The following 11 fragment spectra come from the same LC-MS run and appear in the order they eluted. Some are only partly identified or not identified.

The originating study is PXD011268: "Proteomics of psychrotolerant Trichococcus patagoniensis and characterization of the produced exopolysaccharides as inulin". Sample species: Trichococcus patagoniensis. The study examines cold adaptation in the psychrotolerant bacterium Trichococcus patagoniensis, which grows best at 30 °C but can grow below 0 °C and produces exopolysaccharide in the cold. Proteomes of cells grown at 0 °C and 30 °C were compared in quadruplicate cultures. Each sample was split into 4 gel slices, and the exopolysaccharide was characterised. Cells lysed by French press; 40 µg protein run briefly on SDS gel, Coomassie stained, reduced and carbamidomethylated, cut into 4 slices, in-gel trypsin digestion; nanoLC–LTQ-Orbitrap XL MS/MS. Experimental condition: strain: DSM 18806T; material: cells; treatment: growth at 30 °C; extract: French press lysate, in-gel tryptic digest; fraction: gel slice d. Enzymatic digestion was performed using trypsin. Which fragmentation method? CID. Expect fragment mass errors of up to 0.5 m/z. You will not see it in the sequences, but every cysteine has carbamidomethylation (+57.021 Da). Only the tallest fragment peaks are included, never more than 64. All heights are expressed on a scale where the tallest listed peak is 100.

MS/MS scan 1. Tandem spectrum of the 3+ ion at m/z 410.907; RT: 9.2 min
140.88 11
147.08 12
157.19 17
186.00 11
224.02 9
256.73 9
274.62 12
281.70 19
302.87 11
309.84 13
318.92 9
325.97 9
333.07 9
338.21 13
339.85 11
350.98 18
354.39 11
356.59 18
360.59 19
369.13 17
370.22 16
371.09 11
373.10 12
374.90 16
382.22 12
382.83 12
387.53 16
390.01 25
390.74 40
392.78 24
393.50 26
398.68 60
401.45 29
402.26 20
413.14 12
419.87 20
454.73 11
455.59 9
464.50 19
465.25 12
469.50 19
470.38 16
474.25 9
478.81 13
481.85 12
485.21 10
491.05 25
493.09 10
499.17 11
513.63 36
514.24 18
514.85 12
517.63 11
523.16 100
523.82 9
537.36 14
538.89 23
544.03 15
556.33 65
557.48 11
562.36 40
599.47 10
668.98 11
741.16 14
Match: KIEGKITEGQK [very weak]
What each peak is:
- y1, 147.08
- y5, 562.36
- y6^2, 338.21
- b5, 556.33
- b9^2, 478.81
- b5+i, 557.48

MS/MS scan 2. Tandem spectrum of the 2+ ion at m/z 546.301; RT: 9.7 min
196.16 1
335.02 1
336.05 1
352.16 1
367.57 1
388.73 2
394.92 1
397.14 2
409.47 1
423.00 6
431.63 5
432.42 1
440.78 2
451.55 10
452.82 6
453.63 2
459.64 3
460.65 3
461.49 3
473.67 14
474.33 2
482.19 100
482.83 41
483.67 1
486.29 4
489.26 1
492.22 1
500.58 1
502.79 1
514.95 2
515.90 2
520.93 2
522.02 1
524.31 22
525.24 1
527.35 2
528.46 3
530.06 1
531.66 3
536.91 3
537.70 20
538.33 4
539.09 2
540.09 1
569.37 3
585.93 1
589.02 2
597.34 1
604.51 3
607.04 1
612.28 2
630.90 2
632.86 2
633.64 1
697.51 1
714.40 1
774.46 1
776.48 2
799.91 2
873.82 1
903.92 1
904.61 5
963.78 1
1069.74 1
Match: none found

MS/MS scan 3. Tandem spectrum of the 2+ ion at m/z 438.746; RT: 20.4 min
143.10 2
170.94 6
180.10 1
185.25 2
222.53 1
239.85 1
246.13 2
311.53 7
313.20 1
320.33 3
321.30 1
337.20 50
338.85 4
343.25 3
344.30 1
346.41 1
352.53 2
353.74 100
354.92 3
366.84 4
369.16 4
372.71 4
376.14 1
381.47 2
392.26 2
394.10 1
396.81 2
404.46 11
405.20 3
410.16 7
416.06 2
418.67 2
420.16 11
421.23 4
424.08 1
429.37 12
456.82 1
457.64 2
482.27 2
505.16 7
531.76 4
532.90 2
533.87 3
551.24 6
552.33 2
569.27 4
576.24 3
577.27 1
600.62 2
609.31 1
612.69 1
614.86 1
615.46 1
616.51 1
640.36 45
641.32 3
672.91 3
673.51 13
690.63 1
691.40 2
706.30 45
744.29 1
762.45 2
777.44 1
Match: unknown

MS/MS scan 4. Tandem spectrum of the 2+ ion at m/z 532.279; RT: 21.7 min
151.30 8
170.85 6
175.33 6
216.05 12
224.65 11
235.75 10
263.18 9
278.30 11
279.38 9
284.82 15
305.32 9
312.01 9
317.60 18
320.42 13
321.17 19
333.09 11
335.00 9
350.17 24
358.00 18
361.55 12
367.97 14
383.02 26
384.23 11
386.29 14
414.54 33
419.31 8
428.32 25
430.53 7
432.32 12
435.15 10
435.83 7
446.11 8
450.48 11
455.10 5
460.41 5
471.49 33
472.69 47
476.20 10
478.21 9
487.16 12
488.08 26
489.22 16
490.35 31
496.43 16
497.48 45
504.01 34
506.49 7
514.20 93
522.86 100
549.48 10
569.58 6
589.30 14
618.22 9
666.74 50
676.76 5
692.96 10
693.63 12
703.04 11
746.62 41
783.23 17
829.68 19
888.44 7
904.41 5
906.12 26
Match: unidentified

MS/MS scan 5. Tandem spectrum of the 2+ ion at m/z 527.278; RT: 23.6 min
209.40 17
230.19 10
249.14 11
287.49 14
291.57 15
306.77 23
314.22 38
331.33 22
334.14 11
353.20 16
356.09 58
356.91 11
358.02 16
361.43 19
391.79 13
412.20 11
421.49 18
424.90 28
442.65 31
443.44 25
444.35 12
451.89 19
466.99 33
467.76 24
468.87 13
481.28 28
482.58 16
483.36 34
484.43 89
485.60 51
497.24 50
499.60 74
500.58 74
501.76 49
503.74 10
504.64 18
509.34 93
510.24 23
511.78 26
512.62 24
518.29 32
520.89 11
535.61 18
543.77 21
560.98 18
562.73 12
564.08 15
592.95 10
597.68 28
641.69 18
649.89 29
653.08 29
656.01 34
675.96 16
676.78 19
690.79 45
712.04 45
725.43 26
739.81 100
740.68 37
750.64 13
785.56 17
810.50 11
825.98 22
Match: none found

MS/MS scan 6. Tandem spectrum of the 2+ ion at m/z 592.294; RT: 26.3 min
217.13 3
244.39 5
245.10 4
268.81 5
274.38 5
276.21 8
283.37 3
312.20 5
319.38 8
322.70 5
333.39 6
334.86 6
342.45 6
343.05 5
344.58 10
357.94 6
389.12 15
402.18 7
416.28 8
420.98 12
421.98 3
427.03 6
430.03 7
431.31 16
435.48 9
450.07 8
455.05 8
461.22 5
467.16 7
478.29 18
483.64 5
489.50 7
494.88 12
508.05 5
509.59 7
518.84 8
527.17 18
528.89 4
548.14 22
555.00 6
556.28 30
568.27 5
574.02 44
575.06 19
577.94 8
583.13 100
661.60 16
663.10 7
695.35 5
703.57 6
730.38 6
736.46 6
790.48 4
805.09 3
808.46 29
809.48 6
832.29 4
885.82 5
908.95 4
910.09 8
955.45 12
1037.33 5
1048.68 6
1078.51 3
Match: DLM(ox)FTANTVR [moderate]
What each peak is:
- y2, 274.38
- y6, 661.60
- y7, 808.46
- y8, 955.45
- y8^2, 478.29
- b6, 695.35
- y7-18, 790.48
- prec-18^2, 583.13

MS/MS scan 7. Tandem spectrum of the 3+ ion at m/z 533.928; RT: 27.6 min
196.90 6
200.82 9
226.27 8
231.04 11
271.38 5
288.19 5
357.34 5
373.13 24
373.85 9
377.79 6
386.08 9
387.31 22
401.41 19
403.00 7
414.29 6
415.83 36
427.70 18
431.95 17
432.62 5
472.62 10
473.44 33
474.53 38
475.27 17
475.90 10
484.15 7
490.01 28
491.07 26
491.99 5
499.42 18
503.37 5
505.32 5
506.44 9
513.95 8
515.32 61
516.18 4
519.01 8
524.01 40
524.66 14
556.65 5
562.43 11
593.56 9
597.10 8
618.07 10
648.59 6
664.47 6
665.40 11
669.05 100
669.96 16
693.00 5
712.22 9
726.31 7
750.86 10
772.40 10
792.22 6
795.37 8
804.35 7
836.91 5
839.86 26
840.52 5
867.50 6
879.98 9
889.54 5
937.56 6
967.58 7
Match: none found

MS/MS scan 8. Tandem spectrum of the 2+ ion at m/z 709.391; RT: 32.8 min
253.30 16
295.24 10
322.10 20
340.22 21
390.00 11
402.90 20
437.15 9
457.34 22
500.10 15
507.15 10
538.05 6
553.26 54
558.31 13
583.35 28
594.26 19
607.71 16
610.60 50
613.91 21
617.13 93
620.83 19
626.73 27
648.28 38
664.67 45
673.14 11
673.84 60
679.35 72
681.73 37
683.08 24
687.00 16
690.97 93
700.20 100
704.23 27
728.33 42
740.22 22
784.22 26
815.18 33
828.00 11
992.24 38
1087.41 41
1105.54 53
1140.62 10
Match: no peptide assigned

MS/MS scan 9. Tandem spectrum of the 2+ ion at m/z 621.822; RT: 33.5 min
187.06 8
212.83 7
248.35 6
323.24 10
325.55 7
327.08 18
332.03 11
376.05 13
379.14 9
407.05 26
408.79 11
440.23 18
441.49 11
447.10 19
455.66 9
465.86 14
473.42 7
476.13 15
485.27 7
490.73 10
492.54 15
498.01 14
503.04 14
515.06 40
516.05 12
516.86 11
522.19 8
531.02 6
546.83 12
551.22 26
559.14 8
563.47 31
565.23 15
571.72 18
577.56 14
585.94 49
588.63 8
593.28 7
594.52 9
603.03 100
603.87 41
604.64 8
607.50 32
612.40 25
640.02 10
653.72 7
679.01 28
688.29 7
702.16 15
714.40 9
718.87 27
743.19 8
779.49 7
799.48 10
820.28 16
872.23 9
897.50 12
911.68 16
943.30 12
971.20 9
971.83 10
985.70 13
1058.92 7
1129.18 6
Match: unidentified

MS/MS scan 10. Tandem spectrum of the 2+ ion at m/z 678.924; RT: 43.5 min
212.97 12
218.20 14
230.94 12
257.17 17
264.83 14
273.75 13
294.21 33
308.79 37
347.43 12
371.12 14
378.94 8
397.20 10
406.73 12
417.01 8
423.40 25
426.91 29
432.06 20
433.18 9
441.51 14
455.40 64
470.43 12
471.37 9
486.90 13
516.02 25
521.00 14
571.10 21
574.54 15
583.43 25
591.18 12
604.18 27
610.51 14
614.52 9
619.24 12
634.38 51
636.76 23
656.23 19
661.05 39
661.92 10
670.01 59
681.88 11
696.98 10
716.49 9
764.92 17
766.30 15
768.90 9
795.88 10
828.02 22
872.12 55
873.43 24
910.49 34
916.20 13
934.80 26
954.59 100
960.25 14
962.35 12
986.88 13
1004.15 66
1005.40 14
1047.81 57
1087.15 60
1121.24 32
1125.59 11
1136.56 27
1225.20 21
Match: no reliable match

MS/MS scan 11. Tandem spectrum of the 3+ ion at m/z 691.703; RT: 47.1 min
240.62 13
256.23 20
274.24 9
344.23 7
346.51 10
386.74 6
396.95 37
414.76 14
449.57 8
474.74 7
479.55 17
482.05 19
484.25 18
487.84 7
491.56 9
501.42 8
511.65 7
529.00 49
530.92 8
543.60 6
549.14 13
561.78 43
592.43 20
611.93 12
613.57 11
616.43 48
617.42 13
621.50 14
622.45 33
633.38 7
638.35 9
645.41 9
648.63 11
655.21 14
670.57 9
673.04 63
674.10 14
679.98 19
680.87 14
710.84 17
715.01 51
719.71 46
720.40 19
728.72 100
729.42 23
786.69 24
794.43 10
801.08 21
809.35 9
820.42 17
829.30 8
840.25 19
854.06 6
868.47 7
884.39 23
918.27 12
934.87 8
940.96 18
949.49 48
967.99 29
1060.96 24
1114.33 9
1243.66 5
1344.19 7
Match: unknown